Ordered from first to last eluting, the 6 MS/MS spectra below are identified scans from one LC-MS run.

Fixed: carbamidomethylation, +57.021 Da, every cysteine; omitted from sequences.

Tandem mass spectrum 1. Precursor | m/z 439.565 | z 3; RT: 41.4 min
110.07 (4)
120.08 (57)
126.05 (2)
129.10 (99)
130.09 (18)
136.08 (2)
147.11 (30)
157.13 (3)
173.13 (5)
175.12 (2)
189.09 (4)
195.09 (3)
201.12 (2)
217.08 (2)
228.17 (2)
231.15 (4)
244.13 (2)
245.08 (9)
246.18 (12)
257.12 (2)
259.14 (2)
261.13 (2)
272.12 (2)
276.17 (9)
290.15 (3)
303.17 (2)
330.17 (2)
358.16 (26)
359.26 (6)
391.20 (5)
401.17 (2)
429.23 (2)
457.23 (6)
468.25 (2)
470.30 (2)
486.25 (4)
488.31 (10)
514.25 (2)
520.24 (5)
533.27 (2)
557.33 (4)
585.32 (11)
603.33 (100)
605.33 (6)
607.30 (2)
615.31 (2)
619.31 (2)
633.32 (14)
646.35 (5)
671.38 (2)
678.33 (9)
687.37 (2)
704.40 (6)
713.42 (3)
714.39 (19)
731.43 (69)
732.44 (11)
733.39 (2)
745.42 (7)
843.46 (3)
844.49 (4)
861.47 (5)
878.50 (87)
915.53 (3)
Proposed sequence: SENAAVVIKDDR, probability 90%
Intensity explained: 4%
Precursor neutral mass: 1315.673 Da
Peptide ends: one end was not made by the enzyme
Peak annotations:
m/z 175.12: y1
m/z 189.09: a2
m/z 217.08: b2
m/z 290.15: y2
m/z 533.27: y4
m/z 646.35: y5
m/z 745.42: y6
m/z 844.49: y7
m/z 915.53: y8

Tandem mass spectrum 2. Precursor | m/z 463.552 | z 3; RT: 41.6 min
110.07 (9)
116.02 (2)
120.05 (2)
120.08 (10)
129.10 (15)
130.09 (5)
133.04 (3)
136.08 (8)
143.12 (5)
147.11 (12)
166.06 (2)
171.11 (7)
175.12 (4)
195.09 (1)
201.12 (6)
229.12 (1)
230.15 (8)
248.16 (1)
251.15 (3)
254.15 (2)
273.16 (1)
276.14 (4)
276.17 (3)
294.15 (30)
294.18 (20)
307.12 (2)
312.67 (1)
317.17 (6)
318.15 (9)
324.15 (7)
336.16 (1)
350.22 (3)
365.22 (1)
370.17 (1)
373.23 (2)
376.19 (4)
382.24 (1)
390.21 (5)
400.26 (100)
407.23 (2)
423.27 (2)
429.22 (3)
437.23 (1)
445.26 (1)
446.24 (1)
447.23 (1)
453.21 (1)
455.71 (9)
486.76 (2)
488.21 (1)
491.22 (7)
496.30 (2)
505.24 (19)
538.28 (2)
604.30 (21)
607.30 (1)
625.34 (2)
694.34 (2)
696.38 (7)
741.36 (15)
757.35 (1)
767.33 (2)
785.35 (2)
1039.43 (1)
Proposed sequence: VLHMGSCVDNTR, probability 99%
Intensity explained: 21%
Precursor neutral mass: 1387.634 Da
Peptide ends: one end was not made by the enzyme
Peak annotations:
m/z 110.07: imm H
m/z 133.04: imm C(cam)
m/z 175.12: y1
m/z 276.17: y2
m/z 350.22: b3
m/z 390.21: y3
m/z 488.21: y4-NH3
m/z 491.22: b9-H2O^2
m/z 505.24: y4
m/z 538.28: b5
m/z 604.30: y5
m/z 607.30: b6-H2O
m/z 757.35: a7
m/z 767.33: b7-H2O
m/z 785.35: b7
m/z 1039.43: y9

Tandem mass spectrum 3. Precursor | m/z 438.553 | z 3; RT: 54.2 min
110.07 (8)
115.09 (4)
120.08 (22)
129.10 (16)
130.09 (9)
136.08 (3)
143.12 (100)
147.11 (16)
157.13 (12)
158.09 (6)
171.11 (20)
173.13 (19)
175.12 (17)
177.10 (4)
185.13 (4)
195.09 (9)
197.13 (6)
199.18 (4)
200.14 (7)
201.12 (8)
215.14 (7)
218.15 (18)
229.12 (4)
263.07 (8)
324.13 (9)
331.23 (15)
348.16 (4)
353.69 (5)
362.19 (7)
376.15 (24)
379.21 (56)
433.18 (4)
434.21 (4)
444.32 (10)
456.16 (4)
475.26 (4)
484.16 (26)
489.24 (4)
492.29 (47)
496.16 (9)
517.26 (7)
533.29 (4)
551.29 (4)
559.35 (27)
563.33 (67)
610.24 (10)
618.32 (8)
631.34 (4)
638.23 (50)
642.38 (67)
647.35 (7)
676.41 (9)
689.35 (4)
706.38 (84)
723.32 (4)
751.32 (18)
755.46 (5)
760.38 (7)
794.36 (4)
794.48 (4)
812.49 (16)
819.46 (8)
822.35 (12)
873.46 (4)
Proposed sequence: GHECPGLAIGFR, probability 99%
Intensity explained: 38%
Precursor neutral mass: 1312.637 Da
Peptide ends: one end was not made by the enzyme
Peak annotations:
m/z 110.07: imm H
m/z 120.08: imm F
m/z 158.09: y1-NH3
m/z 175.12: y1
m/z 195.09: b2
m/z 324.13: b3
m/z 379.21: y3
m/z 456.16: a4
m/z 475.26: y4-NH3
m/z 484.16: b4
m/z 492.29: y4
m/z 563.33: y5
m/z 610.24: a6
m/z 638.23: b6
m/z 676.41: y6
m/z 723.32: a7
m/z 751.32: b7
m/z 794.36: a8
m/z 822.35: b8

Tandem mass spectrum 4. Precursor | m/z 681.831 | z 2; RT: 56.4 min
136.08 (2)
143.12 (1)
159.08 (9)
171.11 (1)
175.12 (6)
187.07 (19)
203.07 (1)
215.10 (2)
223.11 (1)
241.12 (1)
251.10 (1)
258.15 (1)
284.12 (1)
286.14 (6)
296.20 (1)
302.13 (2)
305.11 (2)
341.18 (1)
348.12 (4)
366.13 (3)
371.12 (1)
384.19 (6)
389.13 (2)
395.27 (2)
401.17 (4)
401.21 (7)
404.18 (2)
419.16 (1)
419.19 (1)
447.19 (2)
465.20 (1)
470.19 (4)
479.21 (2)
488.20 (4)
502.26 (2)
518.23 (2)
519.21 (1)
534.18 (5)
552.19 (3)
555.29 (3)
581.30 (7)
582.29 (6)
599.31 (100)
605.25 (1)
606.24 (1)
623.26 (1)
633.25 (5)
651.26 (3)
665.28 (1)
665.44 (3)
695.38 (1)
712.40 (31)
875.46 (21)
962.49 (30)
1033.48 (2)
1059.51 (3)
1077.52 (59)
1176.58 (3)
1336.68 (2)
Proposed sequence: DAVDSYIPTPER, probability 99%
Intensity explained: 89%
Precursor neutral mass: 1361.647 Da
Peptide ends: one end was not made by the enzyme
Peak annotations:
m/z 136.08: imm Y
m/z 143.12: AV-CO internal
m/z 159.08: a2
m/z 171.11: AV internal
m/z 175.12: y1
m/z 187.07: b2
m/z 203.07: DS internal
m/z 215.10: VD internal
m/z 223.11: SY-CO internal
m/z 251.10: SY internal
m/z 258.15: a3
m/z 284.12: VDS-H2O internal
m/z 286.14: b3
m/z 302.13: VDS internal
m/z 348.12: DSY-H2O internal
m/z 366.13: DSY internal
m/z 384.19: y3-NH3
m/z 401.17: b4
m/z 401.21: y3
m/z 465.20: VDSY internal
m/z 470.19: b5-H2O
m/z 479.21: DSYI internal
m/z 488.20: b5
m/z 502.26: y4
m/z 581.30: y5-H2O
m/z 582.29: y5-NH3
m/z 599.31: y5
m/z 623.26: a6
m/z 633.25: b6-H2O
m/z 651.26: b6
m/z 695.38: y6-NH3
m/z 712.40: y6
m/z 875.46: y7
m/z 962.49: y8
m/z 1077.52: y9
m/z 1176.58: y10

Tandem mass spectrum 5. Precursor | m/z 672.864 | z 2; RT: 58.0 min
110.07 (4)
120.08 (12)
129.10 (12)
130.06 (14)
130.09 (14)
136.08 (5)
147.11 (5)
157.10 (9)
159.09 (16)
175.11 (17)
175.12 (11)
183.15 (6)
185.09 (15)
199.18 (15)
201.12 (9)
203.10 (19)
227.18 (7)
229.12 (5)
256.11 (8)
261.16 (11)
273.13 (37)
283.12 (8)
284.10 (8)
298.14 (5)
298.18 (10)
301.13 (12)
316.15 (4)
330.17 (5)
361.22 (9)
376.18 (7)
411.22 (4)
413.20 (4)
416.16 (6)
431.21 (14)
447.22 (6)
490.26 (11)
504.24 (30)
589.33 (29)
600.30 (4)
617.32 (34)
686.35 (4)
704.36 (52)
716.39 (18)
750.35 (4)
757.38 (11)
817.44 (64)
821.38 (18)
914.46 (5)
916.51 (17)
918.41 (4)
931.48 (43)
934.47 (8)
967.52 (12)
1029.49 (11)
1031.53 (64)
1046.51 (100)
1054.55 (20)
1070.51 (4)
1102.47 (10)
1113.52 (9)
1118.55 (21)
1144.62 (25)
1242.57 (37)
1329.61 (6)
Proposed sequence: IISPIAM(ox)EEGLR, probability 90%
Intensity explained: 13%
Precursor neutral mass: 1343.713 Da
Peptide ends: one end was not made by the enzyme
Peak annotations:
m/z 175.12: y1
m/z 199.18: a2
m/z 227.18: b2
m/z 686.35: y6-CH4SO
m/z 750.35: y6
m/z 757.38: y7-CH4SO
m/z 821.38: y7
m/z 934.47: y8
m/z 967.52: y9-CH4SO
m/z 1054.55: y10-CH4SO
m/z 1118.55: y10

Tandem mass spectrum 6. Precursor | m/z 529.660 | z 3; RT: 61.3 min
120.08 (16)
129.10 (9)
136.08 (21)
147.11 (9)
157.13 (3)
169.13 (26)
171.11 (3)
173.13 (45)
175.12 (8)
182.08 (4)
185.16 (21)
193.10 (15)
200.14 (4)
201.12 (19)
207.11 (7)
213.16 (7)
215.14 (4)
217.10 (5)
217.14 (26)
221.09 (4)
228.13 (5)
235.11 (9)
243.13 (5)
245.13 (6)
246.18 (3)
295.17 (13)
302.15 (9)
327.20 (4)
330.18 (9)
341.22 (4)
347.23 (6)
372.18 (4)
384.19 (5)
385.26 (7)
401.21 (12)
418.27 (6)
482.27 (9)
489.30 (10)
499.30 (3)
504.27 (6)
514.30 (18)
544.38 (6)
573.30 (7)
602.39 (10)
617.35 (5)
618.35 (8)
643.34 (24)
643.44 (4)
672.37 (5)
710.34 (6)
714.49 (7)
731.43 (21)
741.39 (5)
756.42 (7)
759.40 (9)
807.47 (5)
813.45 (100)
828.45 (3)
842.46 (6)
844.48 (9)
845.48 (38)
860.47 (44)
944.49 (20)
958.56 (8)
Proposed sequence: SRESLVSLAVAVVKK via the M+1 peak, probability 90%
Intensity explained: 8%
Precursor neutral mass: 1585.958 Da (M+1 peak)
Peak annotations:
m/z 129.10: y1-H2O
m/z 147.11: y1
m/z 544.38: y5
m/z 573.30: b5
m/z 643.44: y6
m/z 672.37: b6
m/z 714.49: y7
m/z 741.39: b7-H2O
m/z 759.40: b7

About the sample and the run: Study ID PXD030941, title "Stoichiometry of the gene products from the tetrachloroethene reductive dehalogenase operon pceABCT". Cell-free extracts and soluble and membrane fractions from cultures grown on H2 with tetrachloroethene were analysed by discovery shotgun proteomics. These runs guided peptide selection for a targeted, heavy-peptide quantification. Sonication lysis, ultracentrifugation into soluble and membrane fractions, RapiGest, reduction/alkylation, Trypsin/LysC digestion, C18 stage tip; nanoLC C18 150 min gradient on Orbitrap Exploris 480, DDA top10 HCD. Cleaved with trypsin. Tandem mass spectra were obtained on Orbitrap Exploris 480.